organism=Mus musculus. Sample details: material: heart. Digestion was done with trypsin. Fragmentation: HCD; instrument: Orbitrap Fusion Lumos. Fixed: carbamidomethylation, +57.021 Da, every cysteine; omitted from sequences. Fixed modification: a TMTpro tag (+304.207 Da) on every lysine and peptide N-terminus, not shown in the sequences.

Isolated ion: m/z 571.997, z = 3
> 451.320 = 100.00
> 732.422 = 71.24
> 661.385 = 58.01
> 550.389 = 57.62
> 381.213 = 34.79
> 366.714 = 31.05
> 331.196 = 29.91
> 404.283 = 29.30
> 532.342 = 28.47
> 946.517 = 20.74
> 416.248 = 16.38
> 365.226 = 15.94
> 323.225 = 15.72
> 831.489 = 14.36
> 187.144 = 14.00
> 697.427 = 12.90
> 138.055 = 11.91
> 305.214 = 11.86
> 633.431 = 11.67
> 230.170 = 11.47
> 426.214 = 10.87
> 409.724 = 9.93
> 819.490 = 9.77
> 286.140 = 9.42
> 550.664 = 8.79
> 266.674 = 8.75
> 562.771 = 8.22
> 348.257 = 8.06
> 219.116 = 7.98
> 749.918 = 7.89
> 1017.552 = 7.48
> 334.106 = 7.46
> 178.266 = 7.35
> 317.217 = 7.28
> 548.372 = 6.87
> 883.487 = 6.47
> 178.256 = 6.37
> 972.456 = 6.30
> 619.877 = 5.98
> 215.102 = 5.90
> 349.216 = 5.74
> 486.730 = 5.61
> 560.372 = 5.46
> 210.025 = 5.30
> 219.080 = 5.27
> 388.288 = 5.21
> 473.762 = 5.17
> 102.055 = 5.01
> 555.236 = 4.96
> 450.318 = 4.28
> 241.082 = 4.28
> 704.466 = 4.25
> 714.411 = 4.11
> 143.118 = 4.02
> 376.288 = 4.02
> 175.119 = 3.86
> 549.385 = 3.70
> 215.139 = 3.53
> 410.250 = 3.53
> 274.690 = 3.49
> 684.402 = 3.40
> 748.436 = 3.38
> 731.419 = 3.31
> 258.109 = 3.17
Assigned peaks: 451.320 y1 | 550.389 y2 | 697.427 y3 | 349.216 y3^2 | 883.487 y5 | 404.283 b1 | 532.342 b2 | 661.385 b3 | 732.422 b4 | 831.489 b5 | 946.517 b6 | 1017.552 b7 | 317.217 y3-CH4SO^2 | 704.466 y4-CH4SO | 819.490 y5-CH4SO | 714.411 b4-H2O | 376.288 a1 | 550.664 prec-CH4SO^3 | 215.102 internal VD | 219.080 internal AM(+15.99) | 258.109 internal QE | 286.140 internal AVD | 334.106 internal DAM(+15.99) | 102.055 imm(E) | 305.214 tag ion
Best candidate: VQEAVDAM(+15.99)VK 0.99
Elemental formula: C62[13C]14H130N14[15N]4O23S; Neutral mass: 1712.969 Da